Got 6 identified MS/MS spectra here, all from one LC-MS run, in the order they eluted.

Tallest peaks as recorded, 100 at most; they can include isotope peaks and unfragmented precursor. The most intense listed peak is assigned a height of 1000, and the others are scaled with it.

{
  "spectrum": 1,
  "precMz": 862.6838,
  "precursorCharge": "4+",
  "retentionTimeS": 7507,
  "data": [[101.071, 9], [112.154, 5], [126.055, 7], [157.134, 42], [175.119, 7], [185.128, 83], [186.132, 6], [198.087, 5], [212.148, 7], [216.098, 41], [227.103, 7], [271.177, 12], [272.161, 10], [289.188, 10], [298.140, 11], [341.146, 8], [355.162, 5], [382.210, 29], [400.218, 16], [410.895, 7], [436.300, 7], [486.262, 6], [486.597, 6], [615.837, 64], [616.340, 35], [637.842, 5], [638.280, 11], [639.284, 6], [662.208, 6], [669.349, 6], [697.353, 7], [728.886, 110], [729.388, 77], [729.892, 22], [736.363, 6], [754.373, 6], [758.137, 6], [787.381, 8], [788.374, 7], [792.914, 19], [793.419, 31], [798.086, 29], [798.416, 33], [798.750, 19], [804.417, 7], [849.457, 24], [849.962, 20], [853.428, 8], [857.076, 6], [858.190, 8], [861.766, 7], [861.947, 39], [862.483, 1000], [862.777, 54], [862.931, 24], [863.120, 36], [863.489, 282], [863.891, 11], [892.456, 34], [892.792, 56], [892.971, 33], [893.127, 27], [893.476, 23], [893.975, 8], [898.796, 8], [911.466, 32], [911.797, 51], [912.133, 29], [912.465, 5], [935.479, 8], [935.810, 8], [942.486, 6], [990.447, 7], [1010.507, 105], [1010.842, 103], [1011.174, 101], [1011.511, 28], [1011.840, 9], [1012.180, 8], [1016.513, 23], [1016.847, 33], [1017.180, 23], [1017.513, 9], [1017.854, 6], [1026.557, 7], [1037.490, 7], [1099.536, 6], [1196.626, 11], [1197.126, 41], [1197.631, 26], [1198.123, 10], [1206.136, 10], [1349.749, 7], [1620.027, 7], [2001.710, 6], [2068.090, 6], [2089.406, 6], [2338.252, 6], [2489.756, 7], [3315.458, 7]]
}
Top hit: ALSQPEAGPGEPDQ[+0.9840]LTASLQPEPPAPARPSAGGPR, probability 85% / anything else, probability 15%
Explained intensity: 27%
Peak assignments: y15^2 at 728.89, b2 at 185.13, y15^2+i at 729.39, y13^2 at 615.84, a2 at 157.13, internal SQ at 216.10, y24-H2O^2 at 1197.13, y13^2+i at 616.34, y18^2 at 892.97, y16^2+i at 793.42, b4-H2O at 382.21, y24-H2O^2+i at 1197.63, y17^2 at 849.46, y18^2+i at 893.48, y15^2+2i at 729.89, y17^2+i at 849.96, y16^2 at 792.91, b4 at 400.22, internal PEA at 298.14, y24-H2O^2+2i at 1198.12, b3 at 272.16, Q immonium at 101.07, y27^3 at 898.80, precursor-H2O^4 at 858.19, y18^2+2i at 893.98, internal GPGE at 341.15, b7 at 697.35, internal PE at 227.10, y1 at 175.12, y21-H2O^2 at 1026.56, b11 at 1037.49, y24^3 at 804.42, y13^3 at 410.90, b8 at 754.37, y15^3+i at 486.60, y15^3 at 486.26, b2+i at 186.13, b8-H2O at 736.36, internal SQ-H2O at 198.09, internal QPE at 355.16

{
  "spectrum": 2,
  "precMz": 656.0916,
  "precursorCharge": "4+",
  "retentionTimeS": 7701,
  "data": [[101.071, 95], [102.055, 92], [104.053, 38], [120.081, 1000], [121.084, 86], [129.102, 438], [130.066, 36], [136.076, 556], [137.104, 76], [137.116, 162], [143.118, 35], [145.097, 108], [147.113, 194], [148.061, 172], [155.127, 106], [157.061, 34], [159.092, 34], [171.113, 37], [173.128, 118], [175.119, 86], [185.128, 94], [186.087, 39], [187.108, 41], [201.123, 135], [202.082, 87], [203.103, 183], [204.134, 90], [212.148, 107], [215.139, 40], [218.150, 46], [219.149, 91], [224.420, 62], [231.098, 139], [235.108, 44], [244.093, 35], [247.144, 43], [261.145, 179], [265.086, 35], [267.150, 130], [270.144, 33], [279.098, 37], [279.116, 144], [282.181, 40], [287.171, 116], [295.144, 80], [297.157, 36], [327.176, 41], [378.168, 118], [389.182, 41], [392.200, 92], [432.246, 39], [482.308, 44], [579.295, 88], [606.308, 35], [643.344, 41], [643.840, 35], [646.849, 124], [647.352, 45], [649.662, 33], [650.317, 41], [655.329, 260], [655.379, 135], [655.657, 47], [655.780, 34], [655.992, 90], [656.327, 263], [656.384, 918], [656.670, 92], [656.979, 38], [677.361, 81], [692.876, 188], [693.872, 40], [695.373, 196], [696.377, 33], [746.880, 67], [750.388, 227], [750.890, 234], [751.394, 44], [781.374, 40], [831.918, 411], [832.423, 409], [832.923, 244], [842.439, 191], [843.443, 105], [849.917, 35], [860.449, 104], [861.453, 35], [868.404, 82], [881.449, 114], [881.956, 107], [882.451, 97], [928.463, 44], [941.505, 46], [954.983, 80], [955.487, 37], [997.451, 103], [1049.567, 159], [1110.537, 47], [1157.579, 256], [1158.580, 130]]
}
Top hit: ATGSPVSIFVYDVKPGAEEQTQVAK, probability 90%
Explained intensity: 54%
Peak assignments: F immonium at 120.08, Y immonium at 136.08, y1-H2O at 129.10, y15^2 at 831.92, y15^2+i at 832.42, y11 at 1157.58, y15^2+2i at 832.92, y14^2+i at 750.89, y14^2 at 750.39, b8-H2O at 695.37, y1 at 147.11, b9-H2O at 842.44, y13^2 at 692.88, y2-NH3 at 201.12, y11+i at 1158.58, internal VYD at 378.17, y16^2 at 881.45, a2 at 145.10, y16^2+i at 881.96, b9-H2O+i at 843.44, b9 at 860.45, y16^2+2i at 882.45, Q immonium at 101.07, E immonium at 102.06, internal FV-CO at 219.15, y11^2 at 579.30, F immonium+i at 121.08, y17^2 at 954.98, b10-H2O at 941.51, y2 at 218.15, y14^2+2i at 751.39, internal FV at 247.14, internal VS at 187.11, y12^2 at 643.34, y17^2+i at 955.49, internal VA at 171.11, internal YD at 279.10, y12^2+i at 643.84, internal VA-CO at 143.12, b9+i at 861.45, b8-H2O+i at 696.38

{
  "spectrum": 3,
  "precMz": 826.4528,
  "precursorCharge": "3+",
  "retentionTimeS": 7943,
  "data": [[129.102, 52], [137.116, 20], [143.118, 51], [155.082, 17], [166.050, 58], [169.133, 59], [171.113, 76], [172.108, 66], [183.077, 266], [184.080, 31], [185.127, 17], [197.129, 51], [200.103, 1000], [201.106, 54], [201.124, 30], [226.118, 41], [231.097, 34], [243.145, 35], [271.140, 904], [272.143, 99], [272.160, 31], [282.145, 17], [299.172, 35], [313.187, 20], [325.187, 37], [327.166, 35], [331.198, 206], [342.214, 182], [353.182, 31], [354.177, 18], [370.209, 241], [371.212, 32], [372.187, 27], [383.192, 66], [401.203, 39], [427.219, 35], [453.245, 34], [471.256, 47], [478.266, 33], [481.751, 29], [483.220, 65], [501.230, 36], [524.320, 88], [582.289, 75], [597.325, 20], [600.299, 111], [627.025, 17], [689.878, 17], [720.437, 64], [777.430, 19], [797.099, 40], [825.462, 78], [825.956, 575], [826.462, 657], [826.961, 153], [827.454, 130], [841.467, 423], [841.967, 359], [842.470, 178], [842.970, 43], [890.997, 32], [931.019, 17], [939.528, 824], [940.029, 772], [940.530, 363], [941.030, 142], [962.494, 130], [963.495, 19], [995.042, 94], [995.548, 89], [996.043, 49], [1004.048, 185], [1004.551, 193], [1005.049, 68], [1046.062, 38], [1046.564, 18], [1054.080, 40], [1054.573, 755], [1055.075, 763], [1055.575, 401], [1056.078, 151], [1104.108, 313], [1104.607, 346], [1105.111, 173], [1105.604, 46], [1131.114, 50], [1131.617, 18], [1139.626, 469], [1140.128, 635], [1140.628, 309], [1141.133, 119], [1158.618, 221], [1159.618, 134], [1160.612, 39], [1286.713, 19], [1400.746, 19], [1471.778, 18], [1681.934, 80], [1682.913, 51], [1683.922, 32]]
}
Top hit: AQAVTQ[+0.9840]PVPLANKPVPAQSTFPSK, probability 99%
Explained intensity: 85%
Peak assignments: b2 at 200.10, b3 at 271.14, y18^2 at 939.53, y18^2+i at 940.03, y20^2+i at 1055.08, y20^2 at 1054.57, y22^2+i at 1140.13, y22^2 at 1139.63, y16^2 at 841.47, y20^2+2i at 1055.58, y18^2+2i at 940.53, y16^2+i at 841.97, y21^2+i at 1104.61, y21^2 at 1104.11, y22^2+2i at 1140.63, b2-NH3 at 183.08, b4 at 370.21, y11 at 1158.62, y3 at 331.20, y19^2+i at 1004.55, y19^2 at 1004.05, a4 at 342.21, y16^2+2i at 842.47, y21^2+2i at 1105.11, y20^2+3i at 1056.08, y18^2+3i at 941.03, y11+i at 1159.62, y9 at 962.49, y22^2+3i at 1141.13, b6 at 600.30, b3+i at 272.14, y19-H2O^2 at 995.04, y19-H2O^2+i at 995.55, internal PLANK at 524.32, y16 at 1681.93, internal AV at 171.11, b6-H2O at 582.29, y19^2+2i at 1005.05, a2 at 172.11, internal PV-CO at 169.13, b2+i at 201.11, y1-H2O at 129.10, internal PV at 197.13, internal AV-CO at 143.12, y22-NH3^2 at 1131.11, y19-H2O^2+2i at 996.04, b5 at 471.26, y21^2+3i at 1105.60, y16^2+3i at 842.97, internal AVTQ[+0.9840] at 401.20, y11+2i at 1160.61, y20-NH3^2 at 1046.06, internal QAV at 299.17, internal VTQ[+0.9840]P at 427.22, a3 at 243.15, b5-H2O at 453.25, internal TQ[+0.9840] at 231.10, y4 at 478.27, y17^2 at 891.00, b4+i at 371.21, b2-NH3+i at 184.08, internal AVT at 272.16, b4-NH3 at 353.18, internal VT at 201.12, y9^2 at 481.75, y3-H2O at 313.19, y9+i at 963.50, y13 at 1400.75, y12 at 1286.71, y20-NH3^2+i at 1046.56, y22-NH3^2+i at 1131.62, y14 at 1471.78, internal LA at 185.13, y18-NH3^2 at 931.02

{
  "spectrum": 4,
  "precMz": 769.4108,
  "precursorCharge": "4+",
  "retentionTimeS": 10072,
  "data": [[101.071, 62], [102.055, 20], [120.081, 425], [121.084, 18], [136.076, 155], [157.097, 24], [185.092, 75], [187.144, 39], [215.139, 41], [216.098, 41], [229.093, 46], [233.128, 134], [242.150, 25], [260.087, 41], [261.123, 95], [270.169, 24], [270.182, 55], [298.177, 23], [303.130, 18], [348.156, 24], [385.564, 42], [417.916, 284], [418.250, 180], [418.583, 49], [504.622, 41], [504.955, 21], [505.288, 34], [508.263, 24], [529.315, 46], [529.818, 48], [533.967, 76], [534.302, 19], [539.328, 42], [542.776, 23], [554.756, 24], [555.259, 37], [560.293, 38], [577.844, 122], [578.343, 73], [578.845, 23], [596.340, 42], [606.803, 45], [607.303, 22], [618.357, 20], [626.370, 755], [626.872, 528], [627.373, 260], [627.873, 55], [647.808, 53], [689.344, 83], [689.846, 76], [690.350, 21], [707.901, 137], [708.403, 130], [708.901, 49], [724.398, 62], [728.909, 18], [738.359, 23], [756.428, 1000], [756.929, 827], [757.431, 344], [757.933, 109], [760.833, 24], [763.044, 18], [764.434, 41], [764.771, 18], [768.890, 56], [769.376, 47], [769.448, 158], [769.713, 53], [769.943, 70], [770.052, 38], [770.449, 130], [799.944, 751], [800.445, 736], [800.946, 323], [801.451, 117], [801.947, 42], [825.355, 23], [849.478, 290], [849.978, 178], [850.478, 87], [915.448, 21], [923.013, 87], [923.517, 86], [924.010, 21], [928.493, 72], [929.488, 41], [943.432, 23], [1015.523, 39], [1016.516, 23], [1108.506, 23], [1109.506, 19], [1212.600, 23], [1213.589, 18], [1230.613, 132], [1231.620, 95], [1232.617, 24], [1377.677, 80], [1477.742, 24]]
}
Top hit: VGLPTQQGFSSQFVSPYPPPLPQRPPPR, probability 99%
Explained intensity: 84%
Peak assignments: y13^2 at 756.43, y13^2+i at 756.93, y11^2 at 626.37, y14^2 at 799.94, y14^2+i at 800.45, y11^2+i at 626.87, F immonium at 120.08, y13^2+2i at 757.43, y14^2+2i at 800.95, y15^2 at 849.48, y11^3 at 417.92, y11^2+2i at 627.37, y11^3+i at 418.25, y15^2+i at 849.98, Y immonium at 136.08, y12^2 at 707.90, internal PY-CO at 233.13, b12 at 1230.61, y12^2+i at 708.40, y10^2 at 577.84, y14^2+3i at 801.45, y13^2+3i at 757.93, b12+i at 1231.62, internal PY at 261.12, y16^2 at 923.01, y15^2+2i at 850.48, y16^2+i at 923.52, b13 at 1377.68, internal SP at 185.09, y10^2+i at 578.34, b9 at 928.49, b7 at 724.40, Q immonium at 101.07, b3 at 270.18, y11^2+3i at 627.87, y12^2+2i at 708.90, y11^3+2i at 418.58, y9^2+i at 529.82, y9^2 at 529.32, y10^3 at 385.56, b6 at 596.34, internal SQ at 216.10, y13^3 at 504.62, b10 at 1015.52, y13^3+2i at 505.29, b2 at 157.10, internal SPY at 348.16, b12+2i at 1232.62, b12-H2O at 1212.60, y10^2+2i at 578.85, y16^2+2i at 924.01, y13^3+i at 504.96, F immonium+i at 121.08, internal SSQ at 303.13

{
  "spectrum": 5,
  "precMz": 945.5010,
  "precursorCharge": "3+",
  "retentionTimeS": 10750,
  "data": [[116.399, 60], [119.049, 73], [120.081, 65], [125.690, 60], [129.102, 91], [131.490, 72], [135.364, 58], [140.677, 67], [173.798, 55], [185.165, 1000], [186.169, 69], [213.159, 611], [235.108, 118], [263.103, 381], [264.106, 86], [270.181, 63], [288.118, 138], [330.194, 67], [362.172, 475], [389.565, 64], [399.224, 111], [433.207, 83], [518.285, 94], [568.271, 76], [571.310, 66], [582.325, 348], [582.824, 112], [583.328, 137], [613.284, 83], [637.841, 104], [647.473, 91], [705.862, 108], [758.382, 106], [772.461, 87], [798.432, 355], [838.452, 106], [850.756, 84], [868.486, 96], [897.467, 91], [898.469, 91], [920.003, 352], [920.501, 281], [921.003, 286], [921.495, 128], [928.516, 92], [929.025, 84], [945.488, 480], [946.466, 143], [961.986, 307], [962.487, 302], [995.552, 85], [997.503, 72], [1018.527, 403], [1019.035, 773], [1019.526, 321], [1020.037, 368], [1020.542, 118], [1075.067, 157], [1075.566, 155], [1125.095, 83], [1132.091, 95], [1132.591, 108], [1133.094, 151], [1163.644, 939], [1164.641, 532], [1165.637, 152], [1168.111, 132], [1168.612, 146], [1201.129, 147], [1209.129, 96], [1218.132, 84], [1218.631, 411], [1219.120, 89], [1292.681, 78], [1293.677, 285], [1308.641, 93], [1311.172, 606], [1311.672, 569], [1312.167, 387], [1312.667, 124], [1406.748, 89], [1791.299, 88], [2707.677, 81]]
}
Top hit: VLGETANILETGETLEPAGAHLVLEEK as its M+1 isotope, probability 90%
Explained intensity: 61%
Peak assignments: a2 at 185.17, y11 at 1163.64, y19^2+i at 1019.04, b2 at 213.16, y25^2 at 1311.17, y25^2+i at 1311.67, y11+i at 1164.64, y23^2+i at 1218.63, y19^2 at 1018.53, y25^2+2i at 1312.17, b8 at 798.43, y11^2 at 582.33, y18^2 at 961.99, y18^2+i at 962.49, y12+i at 1293.68, y20^2 at 1075.07, y20^2+i at 1075.57, y11+2i at 1165.64, y21^2+2i at 1133.09, internal GET at 288.12, y11^2+2i at 583.33, y25^2+3i at 1312.67, y11^2+i at 582.82, b4 at 399.22, y21^2+i at 1132.59, y12-H2O^2 at 637.84, y23-H2O^2 at 1209.13, y21^2 at 1132.09, y4 at 518.29, y1-H2O at 129.10, y17^2 at 897.47, y9 at 995.55, y23^2 at 1218.13, y12 at 1292.68, a2+i at 186.17, b6 at 571.31, b3 at 270.18

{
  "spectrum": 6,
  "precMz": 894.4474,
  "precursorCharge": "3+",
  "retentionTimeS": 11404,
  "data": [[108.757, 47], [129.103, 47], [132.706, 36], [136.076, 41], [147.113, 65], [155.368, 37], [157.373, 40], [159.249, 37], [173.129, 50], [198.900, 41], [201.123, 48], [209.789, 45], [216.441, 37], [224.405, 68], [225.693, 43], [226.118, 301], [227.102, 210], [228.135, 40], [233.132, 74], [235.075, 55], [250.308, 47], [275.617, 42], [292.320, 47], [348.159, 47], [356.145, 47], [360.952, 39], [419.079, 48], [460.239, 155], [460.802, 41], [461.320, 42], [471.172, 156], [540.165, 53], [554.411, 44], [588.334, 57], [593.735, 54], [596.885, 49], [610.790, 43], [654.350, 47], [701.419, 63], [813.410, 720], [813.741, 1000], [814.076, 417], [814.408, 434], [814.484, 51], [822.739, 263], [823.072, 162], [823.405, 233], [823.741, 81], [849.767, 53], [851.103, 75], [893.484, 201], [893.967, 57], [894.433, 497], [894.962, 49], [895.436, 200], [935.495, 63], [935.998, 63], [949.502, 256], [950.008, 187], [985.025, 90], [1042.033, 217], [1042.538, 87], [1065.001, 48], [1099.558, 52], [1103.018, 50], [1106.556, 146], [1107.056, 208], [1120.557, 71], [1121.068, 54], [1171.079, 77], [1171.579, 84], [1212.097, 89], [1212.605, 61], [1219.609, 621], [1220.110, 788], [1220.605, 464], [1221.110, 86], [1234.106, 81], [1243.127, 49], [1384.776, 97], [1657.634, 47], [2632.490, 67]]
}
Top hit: [+43.0058]-SLPEEDVAEIQHAEEFLIKPESK, probability 90%
Explained intensity: 56%
Peak assignments: y21^3+i at 813.74, y21^2+i at 1220.11, y21^3 at 813.41, y21^2 at 1219.61, y21^2+2i at 1220.61, y21^3+3i at 814.41, y21^3+2i at 814.08, b2-H2O at 226.12, y18^2 at 1042.03, y19^2+i at 1107.06, internal PEED at 471.17, y4 at 460.24, y19^2 at 1106.56, y18^2+i at 1042.54, y21^2+3i at 1221.11, y20^2+i at 1171.58, y20^2 at 1171.08, y22^3 at 851.10, y1 at 147.11, y6 at 701.42, y5 at 588.33, internal PEE at 356.15, y1-H2O at 129.10

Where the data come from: The sample derives from Homo sapiens. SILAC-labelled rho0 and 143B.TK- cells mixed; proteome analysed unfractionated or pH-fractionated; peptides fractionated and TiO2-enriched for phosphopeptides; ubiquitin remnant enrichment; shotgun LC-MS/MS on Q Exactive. Conditions of this sample: material: cells; strain: 143B.TK- and its rho0 derivative (mixed); method: SILAC labelling, Q Exactive; silac mix: rho0 cells versus parental 143B.TK- cells. The proteins were cleaved with trypsin. For these spectra the fragmentation method was HCD.